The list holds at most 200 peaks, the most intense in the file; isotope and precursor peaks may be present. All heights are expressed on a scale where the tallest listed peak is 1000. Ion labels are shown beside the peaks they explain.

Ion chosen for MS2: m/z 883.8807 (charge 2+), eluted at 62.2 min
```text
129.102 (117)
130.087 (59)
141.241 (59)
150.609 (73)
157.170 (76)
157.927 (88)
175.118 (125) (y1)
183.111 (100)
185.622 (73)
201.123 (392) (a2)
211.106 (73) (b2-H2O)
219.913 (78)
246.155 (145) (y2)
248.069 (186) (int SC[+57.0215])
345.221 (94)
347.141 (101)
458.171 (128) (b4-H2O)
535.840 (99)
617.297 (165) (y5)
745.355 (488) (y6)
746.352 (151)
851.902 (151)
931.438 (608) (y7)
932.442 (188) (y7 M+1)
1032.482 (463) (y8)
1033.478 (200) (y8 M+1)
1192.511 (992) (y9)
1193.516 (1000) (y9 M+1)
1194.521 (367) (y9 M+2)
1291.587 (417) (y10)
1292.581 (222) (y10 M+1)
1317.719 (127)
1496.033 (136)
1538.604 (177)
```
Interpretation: EVSC[+57.0215]VC[+57.0215]TWQNQEAR
Confidence: 0.99
Molecular formula: C71H111N23O26S2
Theoretical neutral mass: 1765.7512 Da
Error: -2.5 ppm
Protein: Beta-2-syntrophin,Beta-1-syntrophin,Alpha-1-syntr ophin (MEDL_50874, A0A8S3U8F3)
Species: Mytilus edulis
Measured neutral mass: 1765.747 Da

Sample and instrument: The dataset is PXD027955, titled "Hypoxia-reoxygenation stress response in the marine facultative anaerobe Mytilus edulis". Sample: Mytilus edulis. Sample conditions: material: digestive gland mitochondria; extract: phosphoprotein enrichment; treatment: normoxic control. Protease: trypsin. Spectrometer: Q Exactive.